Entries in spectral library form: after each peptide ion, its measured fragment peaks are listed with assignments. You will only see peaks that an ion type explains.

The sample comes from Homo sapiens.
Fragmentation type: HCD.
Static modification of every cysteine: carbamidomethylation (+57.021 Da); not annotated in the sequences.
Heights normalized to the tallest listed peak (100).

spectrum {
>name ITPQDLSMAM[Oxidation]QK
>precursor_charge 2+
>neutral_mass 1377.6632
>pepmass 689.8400
m/e       rel. int. annotation
=============================
582.772   100       y(10) 2+
939.427   39        y(8)
226.118   31        internal PQ
550.777   22        y(10)-CH4SO 2+
1164.538  21        y(10)
711.316   21        y(6)
574.261   20        y(10)-NH3 2+
341.146   18        internal PQD
187.144   17        a(2)
875.427   15        y(8)-CH4SO
824.407   14        y(7)
493.244   9         y(4)
215.139   7         b(2)
198.124   6         internal PQ-CO
454.230   6         internal PQDL
147.113   4         y(1)
129.102   3         y(1)-H2O
}
Confidence: 0.98

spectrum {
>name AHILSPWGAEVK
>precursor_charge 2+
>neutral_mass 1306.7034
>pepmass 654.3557
m/e       rel. int. annotation
=============================
209.103   100       b(2)
322.187   50        b(3)
786.413   30        y(7)
986.529   30        y(9)
1099.612  25        y(10)
873.445   23        y(8)
181.108   14        a(2)
503.282   10        y(5)
541.239   9         internal PWGAE
147.113   8         y(1)
129.102   8         y(1)-H2O
246.181   7         y(2)
251.150   5         internal HI
640.307   5         internal PWGAEV
130.086   5         y(1)-NH3
223.155   5         internal HI-CO
435.271   5         b(4)
522.305   4         b(5)
619.343   4         y(11) 2+ isotope
856.413   4         y(8)-NH3
284.139   4         internal PW
304.176   4         b(3)-H2O
412.196   4         internal PWGA
201.123   4         internal LS
689.359   4         y(6)
173.128   4         internal LS-CO
618.840   4         y(11) 2+
855.435   3         y(8)-H2O
}
Confidence: 0.99

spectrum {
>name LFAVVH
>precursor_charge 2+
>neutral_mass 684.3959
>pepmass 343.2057
m/e       rel. int. annotation
=============================
156.077   100       y(1)
120.081   67        immonium F
233.165   45        a(2)
255.145   44        y(2)
425.251   27        y(4)
110.072   26        immonium H
219.113   11        internal FA
318.182   11        internal FAV
237.135   11        y(2)-H2O
171.113   9         internal AV
572.320   8         y(5)
261.160   7         b(2)
354.213   6         y(3)
143.118   4         internal AV-CO
191.118   4         internal FA-CO
270.181   2         internal AVV
407.242   1         y(4)-H2O
}
Confidence: 0.99

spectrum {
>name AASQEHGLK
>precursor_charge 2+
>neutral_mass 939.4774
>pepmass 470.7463
m/e       rel. int. annotation
=============================
798.411   100       y(7)
115.087   74        a(2)
399.709   61        y(7) 2+
143.082   49        b(2)
454.278   49        y(4)
583.321   47        y(5)
317.219   43        y(3)
147.113   33        y(1)
129.103   31        y(1)-H2O
435.228   29        y(8) 2+
130.087   27        y(1)-NH3
694.354   26        y(6)-NH3
390.704   26        y(7)-H2O 2+
565.313   20        y(5)-H2O
711.378   20        y(6)
347.682   19        y(6)-NH3 2+
216.098   19        internal SQ
110.072   13        immonium H
195.088   12        internal HG
426.222   12        y(8)-H2O 2+
347.188   11        y(6)-H2O 2+
780.401   11        y(7)-H2O
482.201   11        internal SQEH
308.172   10        internal HGL
869.451   9         y(8)
267.109   9         internal EH
324.132   9         internal EHG
461.741   8         prec-H2O 2+
212.102   8         b(3)-H2O
693.368   8         y(6)-H2O
249.098   8         internal EH-H2O
}
Confidence: 0.99